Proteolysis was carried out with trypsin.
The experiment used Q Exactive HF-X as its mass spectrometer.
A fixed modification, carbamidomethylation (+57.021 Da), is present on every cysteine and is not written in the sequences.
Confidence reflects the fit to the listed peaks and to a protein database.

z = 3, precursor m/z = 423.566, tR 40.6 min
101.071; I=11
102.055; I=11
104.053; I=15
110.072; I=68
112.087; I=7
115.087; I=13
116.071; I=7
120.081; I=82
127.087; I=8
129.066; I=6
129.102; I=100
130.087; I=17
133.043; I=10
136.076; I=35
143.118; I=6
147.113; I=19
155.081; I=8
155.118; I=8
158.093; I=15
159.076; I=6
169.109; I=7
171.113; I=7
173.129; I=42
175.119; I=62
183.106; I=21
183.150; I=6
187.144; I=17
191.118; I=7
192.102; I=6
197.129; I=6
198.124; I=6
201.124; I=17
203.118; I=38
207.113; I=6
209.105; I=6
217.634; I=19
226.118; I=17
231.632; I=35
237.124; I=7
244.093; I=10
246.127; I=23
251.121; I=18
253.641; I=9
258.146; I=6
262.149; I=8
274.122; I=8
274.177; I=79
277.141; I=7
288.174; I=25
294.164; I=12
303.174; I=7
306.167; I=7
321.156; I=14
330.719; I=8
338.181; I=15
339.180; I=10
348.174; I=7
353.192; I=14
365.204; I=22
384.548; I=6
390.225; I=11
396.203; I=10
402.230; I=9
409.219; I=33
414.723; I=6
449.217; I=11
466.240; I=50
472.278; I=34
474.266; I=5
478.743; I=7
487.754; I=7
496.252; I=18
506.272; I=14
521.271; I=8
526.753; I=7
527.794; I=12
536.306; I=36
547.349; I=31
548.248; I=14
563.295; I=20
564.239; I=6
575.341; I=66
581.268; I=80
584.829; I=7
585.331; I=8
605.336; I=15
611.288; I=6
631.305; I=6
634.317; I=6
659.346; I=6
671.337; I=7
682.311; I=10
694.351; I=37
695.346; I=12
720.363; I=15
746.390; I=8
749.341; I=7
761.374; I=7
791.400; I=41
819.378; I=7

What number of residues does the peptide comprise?
A total of 10 residues.

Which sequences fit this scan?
{"HRAPLIDQYR": "almost certain, 99%"}

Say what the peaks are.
{"imm(Q)": 101.071, "imm(H)": 110.072, "imm(R-NH3)": 112.087, "imm(Y)": 136.076, "y(1)-NH3": 158.093, "y(1)": 175.119, "b(3)^2": 183.106, "b(4)^2": 231.632, "b(2)-NH3": 277.141, "b(5)^2": 288.174, "b(2)": 294.164, "y(2)-NH3": 321.156, "y(2)": 338.181, "b(3)-NH3": 348.174, "b(3)": 365.204, "b(7)^2": 402.230, "y(3)-NH3": 449.217, "y(3)": 466.240, "a(5)": 547.349, "y(4)-NH3": 564.239, "b(5)": 575.341, "y(4)": 581.268, "y(5)": 694.351}

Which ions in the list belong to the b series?
b2, b3, b4, b5 and b7.

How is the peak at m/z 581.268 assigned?
That's y(4) at m/z 581.268, in other words the last 4 residues (DQYR), charge 1+.